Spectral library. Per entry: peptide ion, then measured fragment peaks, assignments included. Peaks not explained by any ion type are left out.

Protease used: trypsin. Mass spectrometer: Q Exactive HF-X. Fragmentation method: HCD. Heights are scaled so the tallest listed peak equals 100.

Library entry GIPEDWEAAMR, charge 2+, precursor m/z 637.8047
102.057 17% "imm. E"
143.120 38% "a2"
171.116 8% "b2"
175.121 27% "y1"
448.242 19% "y4"
543.740 7% "y9-H2O^2"
552.750 100% "y9^2"
577.284 16% "y5"
763.364 24% "y6"
878.395 50% "y7"
1007.436 24% "y8"
1104.494 26% "y9"
P(correct): 0.99

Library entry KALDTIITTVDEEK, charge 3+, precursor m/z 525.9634
102.057 12% "imm. E"
129.104 55% "y1-H2O"
130.088 29% "y1-NH3"
147.115 44% "y1"
203.106 10% "y3^2"
258.147 33% "y2-H2O"
313.228 9% "b3"
387.194 13% "y3-H2O"
428.256 13% "b4"
511.296 18% "b5-H2O"
529.304 38% "b5"
619.305 34% "y5"
624.381 21% "b6-H2O"
642.392 100% "b6"
720.351 49% "y6"
755.475 15% "b7"
821.399 81% "y7"
934.485 16% "y8"
P(correct): 0.99

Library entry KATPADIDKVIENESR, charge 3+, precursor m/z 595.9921
102.057 10% "imm. E"
175.122 21% "y1"
183.116 22% "b2-NH3"
200.142 22% "b2"
262.155 28% "y2"
284.129 16% "internal PAD"
284.165 8% "b3-NH3"
301.191 21% "b3"
487.776 12% "y8^2"
505.245 29% "y4"
511.297 13% "b10-H2O^2"
512.240 14% "internal PADID"
520.303 12% "b10^2"
584.312 20% "b6"
589.984 16% "precursor-H2O^3"
590.319 26% "precursor-NH3^3"
601.833 11% "y10^2"
634.298 48% "y5"
640.340 10% "internal PADIDK"
659.349 9% "y11^2"
694.873 14% "y12^2"
697.400 10% "b7"
734.386 9% "y13-H2O^2"
743.392 84% "y13^2"
747.373 100% "y6"
785.404 8% "y14-NH3^2"
793.914 38% "y14^2"
812.427 27% "b8"
829.438 28% "y15^2"
846.443 42% "y7"
940.525 12% "b9"
974.542 12% "y8"
1089.567 13% "y9"
P(correct): 0.99

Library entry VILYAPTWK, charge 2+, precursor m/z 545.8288
129.104 10% "y1-H2O"
130.088 5% "y1-NH3"
136.078 10% "imm. Y"
147.115 8% "y1"
159.094 6% "imm. W"
171.115 5% "internal PT-CO"
181.100 2% "internal PT-H2O"
185.168 100% "a2"
199.111 5% "internal PT"
199.184 9% "internal IL-CO"
207.116 3% "internal YA-CO"
213.163 54% "b2"
227.178 4% "internal IL"
235.112 2% "internal YA"
249.163 11% "internal LY-CO"
252.138 2% "internal APT-H2O"
270.151 2% "internal APT"
277.158 6% "internal LY"
326.248 6% "b3"
333.197 14% "y2"
348.198 4% "internal LYA"
367.180 4% "internal PTW-H2O"
385.193 3% "internal PTW"
434.247 4% "y3"
513.289 8% "y4-H2O"
531.300 51% "y4"
584.326 3% "y5-H2O"
602.339 28% "y5"
765.404 31% "y6"
878.489 49% "y7"
991.579 4% "y8"
P(correct): 0.99

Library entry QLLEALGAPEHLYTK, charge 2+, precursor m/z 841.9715
101.073 70% "a1"
102.057 7% "imm. E"
110.073 7% "imm. H"
129.104 14% "y1-H2O"
130.088 7% "y1-NH3"
136.078 34% "imm. Y"
147.115 22% "y1"
185.132 5% "internal AL"
214.158 47% "a2"
215.142 7% "internal LE-CO"
224.143 13% "b2-H2O"
225.127 6% "b2-NH3"
242.153 52% "b2"
243.137 24% "internal LE"
248.164 13% "y2"
313.190 4% "internal ALGA"
314.175 23% "internal LEA"
337.230 8% "b3-H2O"
338.211 24% "b3-NH3"
355.239 34% "b3"
411.229 19% "y3"
427.262 8% "internal LLEA"
466.272 15% "b4-H2O"
467.257 28% "b4-NH3"
477.251 4% "internal PEHL"
484.285 14% "b4"
524.320 9% "y4"
527.327 5% "a5"
537.312 12% "b5-H2O"
538.296 25% "b5-NH3"
555.325 22% "b5"
571.310 5% "b11-H2O^2"
600.331 5% "y11^2"
627.854 5% "b12-H2O^2"
650.395 5% "b6-H2O"
661.379 13% "y5"
668.407 6% "b6"
708.400 7% "b7-NH3"
721.395 5% "y13^2"
778.452 6% "b8-H2O"
832.970 34% "precursor-H2O^2"
958.517 21% "y8"
997.521 5% "y9-H2O"
1015.534 100% "y9"
1128.620 43% "y10"
1199.659 38% "y11"
1310.686 5% "y12-H2O"
1328.702 29% "y12"
1441.788 22% "y13"
P(correct): 0.99

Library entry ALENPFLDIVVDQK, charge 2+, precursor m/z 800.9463
102.057 10% "imm. E"
120.083 9% "imm. F"
129.104 10% "y1-H2O"
130.088 6% "y1-NH3"
147.115 14% "y1"
157.136 98% "a2"
185.131 100% "b2"
212.106 4% "internal NP"
215.142 3% "internal LE-CO"
216.101 11% "internal EN-CO"
217.137 16% "internal PF-CO"
226.085 25% "internal EN-H2O"
243.137 8% "internal LE"
244.096 35% "internal EN"
245.132 14% "internal PF"
257.164 9% "y2-H2O"
258.148 16% "y2-NH3"
275.175 32% "y2"
286.180 3% "a3"
314.176 33% "b3"
328.191 3% "internal DIV"
357.180 9% "internal LEN"
358.221 9% "internal PFL"
359.177 8% "internal NPF"
373.179 4% "y3-NH3"
390.203 42% "y3"
400.227 5% "a4"
428.219 21% "b4"
441.274 3% "internal LDIV"
472.260 4% "internal NPFL"
473.247 23% "internal PFLD"
489.273 41% "y4"
508.246 8% "b5-NH3"
525.274 3% "b5"
586.332 12% "internal PFLDI"
587.340 42% "y10^2"
635.355 3% "y11-H2O^2"
644.364 6% "y11^2"
655.312 7% "b6-NH3"
685.403 14% "internal PFLDIV"
700.366 4% "y12-NH3^2"
701.432 21% "y6"
768.403 4% "b7-NH3"
792.435 3% "precursor-NH3^2"
816.458 50% "y7"
883.439 3% "b8-NH3"
929.543 34% "y8"
1013.545 4% "b9"
1076.614 19% "y9"
1173.668 87% "y10"
1287.713 16% "y11"
P(correct): 0.99